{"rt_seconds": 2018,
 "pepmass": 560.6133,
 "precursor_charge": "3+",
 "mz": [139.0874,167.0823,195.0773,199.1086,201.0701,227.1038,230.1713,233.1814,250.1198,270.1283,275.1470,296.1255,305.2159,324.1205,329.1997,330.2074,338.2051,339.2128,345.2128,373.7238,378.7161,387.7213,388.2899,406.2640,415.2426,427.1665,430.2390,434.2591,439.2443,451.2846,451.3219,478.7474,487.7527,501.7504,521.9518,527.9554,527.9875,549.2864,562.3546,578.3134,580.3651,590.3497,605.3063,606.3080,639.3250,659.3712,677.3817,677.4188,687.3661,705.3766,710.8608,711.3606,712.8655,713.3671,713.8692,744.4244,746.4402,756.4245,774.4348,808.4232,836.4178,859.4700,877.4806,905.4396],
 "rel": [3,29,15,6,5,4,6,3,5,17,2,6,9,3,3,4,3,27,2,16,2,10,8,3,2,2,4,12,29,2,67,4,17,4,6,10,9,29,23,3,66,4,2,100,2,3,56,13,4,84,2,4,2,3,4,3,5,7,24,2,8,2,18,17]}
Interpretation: (tmtpro)-EDGVMS(ph)PEK(tmtpro) 0.99
PTMs: a TMTpro tag on the N-terminus, phosphorylation on S6 and a TMTpro tag on K9; Molecular formula: C56[13C]14H117N12[15N]4O26PS; Theoretical neutral mass: 1678.8134 Da; Share of listed intensity explained: 73%; Source protein: Reticulon-4 (Rtn4, Q99P72); Protein positions: 339-347; Organism: Mus musculus; Precursor neutral mass: 1678.818 Da; Order not fixed by the main ion series: none
Peak identities: int. PE-CO = 199.1086, int. PE = 227.1038, whole tag = 305.2159, y(3)-H2O++ = 330.2074, y(3)++ = 339.2128, y(4)-H3PO4++ = 373.7238, a(1)+ = 406.2640, b(1)+ = 434.2591, y(5)-H3PO4++ = 439.2443, y(1)+ = 451.3219, precursor-H3PO4+++ = 527.9554, b(2)+ = 549.2864, y(2)-H2O+ = 562.3546, a(3)+ = 578.3134, y(2)+ = 580.3651, b(3)+ = 606.3080, a(4)+ = 677.3817, y(3)+ = 677.4188, b(4)-H2O+ = 687.3661, b(4)+ = 705.3766, y(4)-H3PO4+ = 746.4402, a(5)+ = 808.4232, b(5)+ = 836.4178, y(5)-H3PO4+ = 877.4806, b(6)-H3PO4+ = 905.4396

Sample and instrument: Species of origin: Mus musculus. Conditions of this sample: strain: C57BL/6J; material: substantia nigra; extract: phosphopeptide enrichment (Fe-NTA); method: TMTpro multiplex, Orbitrap LC-MS/MS; mixed conditions: alpha-synuclein monomer or preformed fibril injection, normoxia (21% oxygen) or hypoxia (11% oxygen). Digestion of the proteins employed trypsin. The spectra were recorded with HCD fragmentation.